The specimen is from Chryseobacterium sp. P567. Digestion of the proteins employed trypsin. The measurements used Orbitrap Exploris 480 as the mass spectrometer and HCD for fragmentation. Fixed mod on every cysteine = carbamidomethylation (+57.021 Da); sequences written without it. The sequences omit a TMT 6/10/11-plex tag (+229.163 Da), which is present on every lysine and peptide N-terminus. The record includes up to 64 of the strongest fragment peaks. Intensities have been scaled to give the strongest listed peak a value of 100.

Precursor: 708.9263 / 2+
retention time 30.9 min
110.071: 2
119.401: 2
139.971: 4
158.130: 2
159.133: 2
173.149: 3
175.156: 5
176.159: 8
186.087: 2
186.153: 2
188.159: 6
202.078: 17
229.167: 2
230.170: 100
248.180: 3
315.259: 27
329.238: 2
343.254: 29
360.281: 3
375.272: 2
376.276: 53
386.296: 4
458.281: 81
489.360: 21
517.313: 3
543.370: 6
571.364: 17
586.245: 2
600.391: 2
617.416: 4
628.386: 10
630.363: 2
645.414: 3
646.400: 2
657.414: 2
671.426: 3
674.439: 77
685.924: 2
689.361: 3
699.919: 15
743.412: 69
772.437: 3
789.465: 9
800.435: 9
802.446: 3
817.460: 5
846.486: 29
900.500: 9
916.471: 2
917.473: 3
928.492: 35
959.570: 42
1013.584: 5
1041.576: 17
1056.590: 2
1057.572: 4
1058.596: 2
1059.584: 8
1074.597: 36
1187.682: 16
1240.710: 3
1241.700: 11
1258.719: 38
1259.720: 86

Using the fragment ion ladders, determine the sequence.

Precursor at m/z 708.9263 and 2+, hence neutral mass 1415.838 Da.

With water plus a proton (19.018) as the starting point, the y ladder from the C-terminus reads:
y1 376.276: +357.258 = K(+229.16)
y2 489.360: +113.084 = L/I
y3 617.416: +128.056 = Q
y4 674.439: +57.023 = G
y5 789.465: +115.026 = D
y6 846.486: +57.021 = G
y7 959.570: +113.084 = L/I
y8 1074.597: +115.027 = D
Gap from the last y ion to MH+: 342.25 = L/I with the terminal +229.16

Start at 1.007 (a proton) and follow the b series from the N-terminus:
b1 343.254: +342.247 = L/I with the terminal +229.16
b2 458.281: +115.027 = D
b3 571.364: +113.083 = L/I
b4 628.386: +57.022 = G
b5 743.412: +115.026 = D
b6 800.435: +57.023 = G
b7 928.492: +128.057 = Q
b8 1041.576: +113.084 = L/I
Step from the last b ion to MH+ less water: 357.26 = K(+229.16)

matched_peptide = IDLGDGQIK; calculated_mass = 1415.839 Da. Telling L from I takes more than these masses.

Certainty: 99%
Peak identities:
mz,ion
376.276,y1
489.360,y2
617.416,y3
674.439,y4
789.465,y5
846.486,y6
959.570,y7
1074.597,y8
343.254,b1
458.281,b2
571.364,b3
628.386,b4
743.412,b5
800.435,b6
928.492,b7
1041.576,b8
600.391,y3-NH3
657.414,y4-NH3
772.437,y5-NH3
1056.590,y8-H2O
1057.572,y8-NH3
315.259,a1
543.370,a3
900.500,a7
1013.584,a8
699.919,precursor-H2O++
186.087,int. GQ
230.170,whole tag